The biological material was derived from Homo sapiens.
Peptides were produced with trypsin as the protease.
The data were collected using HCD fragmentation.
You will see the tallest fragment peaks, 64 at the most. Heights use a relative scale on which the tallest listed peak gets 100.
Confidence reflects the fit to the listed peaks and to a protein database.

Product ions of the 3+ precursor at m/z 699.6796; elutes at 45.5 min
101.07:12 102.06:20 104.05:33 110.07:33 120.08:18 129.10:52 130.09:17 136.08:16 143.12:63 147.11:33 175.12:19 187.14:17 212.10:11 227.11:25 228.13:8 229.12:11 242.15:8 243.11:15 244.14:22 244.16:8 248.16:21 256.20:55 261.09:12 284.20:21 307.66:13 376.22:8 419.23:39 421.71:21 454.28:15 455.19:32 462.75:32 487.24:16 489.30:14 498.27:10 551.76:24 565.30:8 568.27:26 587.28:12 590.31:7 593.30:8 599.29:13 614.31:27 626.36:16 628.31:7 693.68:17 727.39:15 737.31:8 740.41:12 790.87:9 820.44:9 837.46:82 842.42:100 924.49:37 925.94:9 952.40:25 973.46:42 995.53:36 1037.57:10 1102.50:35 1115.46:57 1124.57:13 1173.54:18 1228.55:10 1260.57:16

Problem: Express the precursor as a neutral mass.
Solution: 2096.017 Da, obtained as 3 × (m/z − 1.00728).

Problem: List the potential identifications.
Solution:
  SRPLC[Carbamidomethyl]LDMEASPNHLQTK - 99%

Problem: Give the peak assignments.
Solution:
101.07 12 Imm-Q
102.06 20 Imm-E
104.05 33 Imm-M
110.07 33 Imm-H
120.08 18 unassigned
129.10 52 y1-H2O
130.09 17 y1-NH3
136.08 16 unassigned
143.12 63 unassigned
147.11 33 y1
175.12 19 unassigned
187.14 17 unassigned
212.10 11 internal-PN
227.11 25 b2-NH3
228.13 8 unassigned
229.12 11 internal-LD
242.15 8 internal-LQ
243.11 15 unassigned
244.14 22 b2
244.16 8 unassigned
248.16 21 y2
256.20 55 unassigned
261.09 12 internal-ME
284.20 21 unassigned
307.66 13 b5²⁺
376.22 8 y3
419.23 39 y7²⁺
421.71 21 b7²⁺
454.28 15 b4
455.19 32 unassigned
462.75 32 y8²⁺
487.24 16 b8²⁺
489.30 14 y4
498.27 10 y9²⁺
551.76 24 b9²⁺
565.30 8 unassigned
568.27 26 unassigned
587.28 12 b10²⁺
590.31 7 internal-PNHLQ
593.30 8 unassigned
599.29 13 internal-PLC[Carbamidomethyl]LD
614.31 27 b5
626.36 16 y5
628.31 7 y11²⁺
693.68 17 precursor-H2O³⁺
727.39 15 b6
737.31 8 unassigned
740.41 12 y6
790.87 9 unassigned
820.44 9 y7-NH3
837.46 82 y7
842.42 100 b7
924.49 37 y8
925.94 9 unassigned
952.40 25 unassigned
973.46 42 b8
995.53 36 y9
1037.57 10 unassigned
1102.50 35 b9
1115.46 57 unassigned
1124.57 13 y10
1173.54 18 b10
1228.55 10 unassigned
1260.57 16 b11

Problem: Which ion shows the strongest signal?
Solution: The ion observed at m/z 842.42 is b7. It represents the first 7 residues (SRPLCLD), charge 1+.

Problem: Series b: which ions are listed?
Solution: b2, b4, b5, b6, b7, b8, b9, b10 and b11.